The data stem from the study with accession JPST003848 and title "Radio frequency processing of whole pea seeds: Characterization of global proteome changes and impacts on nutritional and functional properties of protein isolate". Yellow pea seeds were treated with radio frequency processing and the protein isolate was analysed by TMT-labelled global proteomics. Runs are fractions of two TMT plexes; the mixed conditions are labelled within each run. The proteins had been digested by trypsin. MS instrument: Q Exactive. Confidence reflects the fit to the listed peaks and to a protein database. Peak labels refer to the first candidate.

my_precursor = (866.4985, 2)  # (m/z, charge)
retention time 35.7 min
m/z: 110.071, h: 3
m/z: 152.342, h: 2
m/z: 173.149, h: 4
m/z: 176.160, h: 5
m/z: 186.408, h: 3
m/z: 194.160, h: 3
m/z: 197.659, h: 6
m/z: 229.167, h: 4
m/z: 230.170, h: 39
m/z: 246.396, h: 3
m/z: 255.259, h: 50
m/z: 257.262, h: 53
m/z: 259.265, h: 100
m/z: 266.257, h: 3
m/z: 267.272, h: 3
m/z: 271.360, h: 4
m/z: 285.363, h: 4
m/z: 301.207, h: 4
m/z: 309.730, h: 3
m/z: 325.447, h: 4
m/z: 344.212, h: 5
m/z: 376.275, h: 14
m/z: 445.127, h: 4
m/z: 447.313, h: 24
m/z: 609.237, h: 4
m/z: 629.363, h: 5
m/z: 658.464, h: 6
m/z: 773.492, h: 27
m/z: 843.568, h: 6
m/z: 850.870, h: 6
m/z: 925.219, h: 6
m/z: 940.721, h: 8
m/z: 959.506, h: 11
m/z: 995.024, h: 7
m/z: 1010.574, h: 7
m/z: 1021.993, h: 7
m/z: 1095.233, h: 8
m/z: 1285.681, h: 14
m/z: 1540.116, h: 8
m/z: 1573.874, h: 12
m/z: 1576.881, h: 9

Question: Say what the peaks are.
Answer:
y1+: 376.275
y2+: 447.313
y6+: 959.506
b1+: 301.207
b2+: 658.464
b3+: 773.492
b7+: 1285.681
cleaved tag: 230.170

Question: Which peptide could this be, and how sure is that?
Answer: [+229.1629]-AK[+229.1629]DYAYDAK[+229.1629]
Est. probability: 0.95